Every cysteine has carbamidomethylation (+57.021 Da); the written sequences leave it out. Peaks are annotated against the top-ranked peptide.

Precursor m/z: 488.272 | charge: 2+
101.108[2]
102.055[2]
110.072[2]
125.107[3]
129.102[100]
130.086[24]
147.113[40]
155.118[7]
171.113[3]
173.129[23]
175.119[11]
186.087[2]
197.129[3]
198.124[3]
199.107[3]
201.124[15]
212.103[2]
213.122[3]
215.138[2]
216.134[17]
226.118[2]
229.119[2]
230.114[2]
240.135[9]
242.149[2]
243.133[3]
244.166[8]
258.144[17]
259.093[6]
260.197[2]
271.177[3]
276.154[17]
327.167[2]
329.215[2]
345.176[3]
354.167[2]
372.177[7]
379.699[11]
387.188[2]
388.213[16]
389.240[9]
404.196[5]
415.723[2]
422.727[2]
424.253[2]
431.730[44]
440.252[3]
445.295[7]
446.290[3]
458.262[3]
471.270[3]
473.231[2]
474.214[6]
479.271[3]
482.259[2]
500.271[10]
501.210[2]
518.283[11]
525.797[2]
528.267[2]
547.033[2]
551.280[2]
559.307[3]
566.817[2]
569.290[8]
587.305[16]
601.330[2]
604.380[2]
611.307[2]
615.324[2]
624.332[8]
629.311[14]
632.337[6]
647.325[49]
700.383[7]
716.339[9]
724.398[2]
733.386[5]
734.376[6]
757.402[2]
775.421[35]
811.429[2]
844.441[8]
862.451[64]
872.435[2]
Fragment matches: no ion series assigned
Likeliest peptide: not identified
Neutral mass: 974.529 Da

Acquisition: enzyme=trypsin. Data acquired on Q Exactive.